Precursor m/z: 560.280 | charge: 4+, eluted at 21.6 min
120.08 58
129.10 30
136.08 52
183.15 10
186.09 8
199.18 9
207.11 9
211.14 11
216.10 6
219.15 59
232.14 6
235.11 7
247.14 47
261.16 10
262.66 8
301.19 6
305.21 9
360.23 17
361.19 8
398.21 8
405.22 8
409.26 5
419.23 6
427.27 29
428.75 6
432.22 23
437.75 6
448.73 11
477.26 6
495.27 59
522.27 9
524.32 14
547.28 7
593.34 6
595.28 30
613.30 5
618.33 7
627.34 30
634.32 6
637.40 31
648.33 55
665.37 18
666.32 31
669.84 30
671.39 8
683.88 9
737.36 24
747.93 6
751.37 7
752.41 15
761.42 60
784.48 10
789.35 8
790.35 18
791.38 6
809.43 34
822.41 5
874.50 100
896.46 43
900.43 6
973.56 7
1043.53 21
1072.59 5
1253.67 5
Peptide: TRDDHSKVISQAYAAYAEGR (probable)
Modifications: none; Elemental formula: C95H148N30O33; Calculated mass: 2237.0825 Da; Explained intensity: 19%; Backbone bonds with an ion: 8 of 19; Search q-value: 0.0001; Protein match: A-type ATP synthase subunit B (atpB, Q6LYE6); Location: 366-385; Protein's organism: Methanococcus maripaludis; Order taken from the database: T1-Q11, G19-R20
Ions assigned: [(136.08, "imm Y"), (666.32, "y(6)"), (669.84, "b(12)++"), (595.28, "y(5)"), (737.36, "y(7)"), (432.22, "y(4)"), (361.19, "y(3)"), (751.37, "b(13)++"), (232.14, "y(2)"), (634.32, "b(11)++"), (900.43, "y(8)"), (822.41, "b(15)++")]
Another precursor seems to contribute: GQKIPIFSGSGLPHNK, 3+, precursor 560.65. Ions: b(2) 186.09, y(2) 261.16, y(3) 398.21, b(4) 427.27, y(4) 495.27, b(5) 524.32, b(6) 637.40, y(6) 665.37, y(7) 752.41, b(7) 784.48, y(8) 809.43, y(9) 896.46, y(10) 1043.53, b(11) 1072.59, y(12) 1253.67

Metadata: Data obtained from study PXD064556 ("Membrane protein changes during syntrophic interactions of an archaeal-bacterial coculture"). Species in the dataset: Nitratidesulfovibrio vulgaris str. Hildenborough and Methanococcus maripaludis S2. Recorded for this sample: treatment: monoculture; material: whole cells; medium: CCMA medium, anaerobic, 37 °C; time: stationary phase. The sample was digested using trypsin. Instrument: Orbitrap Exploris 480; fragmentation: HCD.